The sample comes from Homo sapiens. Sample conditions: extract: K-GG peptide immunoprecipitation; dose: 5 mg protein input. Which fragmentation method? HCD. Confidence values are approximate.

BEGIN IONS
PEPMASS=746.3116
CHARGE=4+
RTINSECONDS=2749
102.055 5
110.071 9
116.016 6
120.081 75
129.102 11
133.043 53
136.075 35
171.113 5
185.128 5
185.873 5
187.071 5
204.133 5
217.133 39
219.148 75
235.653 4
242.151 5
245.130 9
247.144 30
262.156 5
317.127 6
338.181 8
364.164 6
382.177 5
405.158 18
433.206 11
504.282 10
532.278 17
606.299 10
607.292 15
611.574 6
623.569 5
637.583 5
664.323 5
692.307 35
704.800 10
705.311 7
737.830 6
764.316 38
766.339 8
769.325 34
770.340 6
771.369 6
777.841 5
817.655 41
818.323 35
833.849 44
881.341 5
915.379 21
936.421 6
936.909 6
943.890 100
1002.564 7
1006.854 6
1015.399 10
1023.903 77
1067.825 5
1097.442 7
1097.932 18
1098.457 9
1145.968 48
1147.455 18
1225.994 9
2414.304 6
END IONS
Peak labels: 704.800 (y_12²⁺); 769.325 (y_13²⁺ +E); 833.849 (y_14²⁺ +E); 915.379 (y_15²⁺ +Y); 943.890 (y_16²⁺ +G); 1023.903 (y_17²⁺ +C(cam)); 1097.442 (y_18²⁺ +F); 1145.968 (y_19²⁺ +P); 764.316 (y_19³⁺); 1225.994 (y_20²⁺ +C(cam)); 817.655 (y_20³⁺); 247.144 (b_2 +FV); 433.206 (b_4 +EG); 532.278 (b_5 +V); 692.307 (b_6 +C(cam)); 936.421 (b_8 +PF); 1015.399 (y_17-NH3²⁺); 219.148 (a_2); 187.071 (internal EG); 317.127 (internal GVC(cam)); 102.055 (imm E); 120.081 (imm F); 133.043 (imm C(cam)); 136.075 (imm Y)
Best match: FVEGVC(cam)PFC(cam)GYEEARGDQ(deam)C(cam)DKC(cam)GKL
Probability: 90%
Mods: carbamidomethylation on C6, carbamidomethylation on C9, deamidation on Q18, carbamidomethylation on C19 and carbamidomethylation on C22
Calculated mass: 2981.2452 Da
Mass error: -9.4 ppm
Intensity explained: 69%
Backbone bonds with an ion: 11 of 24
Protein: Methionine--tRNA ligase, cytoplasmic (MARS1, P56192)
Order not shown by the fragments: F1-V2, E3-G4, A14-L25